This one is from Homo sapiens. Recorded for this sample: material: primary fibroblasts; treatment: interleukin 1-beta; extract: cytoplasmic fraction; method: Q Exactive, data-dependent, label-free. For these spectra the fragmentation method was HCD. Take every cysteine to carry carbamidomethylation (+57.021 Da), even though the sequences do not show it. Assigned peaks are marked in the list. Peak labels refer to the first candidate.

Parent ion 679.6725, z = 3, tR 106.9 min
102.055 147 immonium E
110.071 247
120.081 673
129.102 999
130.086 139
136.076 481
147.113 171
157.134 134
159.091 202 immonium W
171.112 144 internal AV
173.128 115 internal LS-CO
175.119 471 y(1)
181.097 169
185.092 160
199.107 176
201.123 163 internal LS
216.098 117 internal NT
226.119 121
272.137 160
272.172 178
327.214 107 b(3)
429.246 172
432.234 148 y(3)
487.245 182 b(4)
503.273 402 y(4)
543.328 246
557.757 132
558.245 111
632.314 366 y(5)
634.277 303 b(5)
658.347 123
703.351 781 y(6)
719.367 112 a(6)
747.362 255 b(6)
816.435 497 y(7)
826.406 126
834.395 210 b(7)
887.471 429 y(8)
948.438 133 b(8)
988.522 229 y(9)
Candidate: RAVCM[+15.9949]LSNTTAIAEAWAR, 0.99
Mods: oxidation on M5 | Chemical formula: C85H141N27O27S2 | Precursor mass error: +1.2 ppm | Neutral mass: 2035.996 Da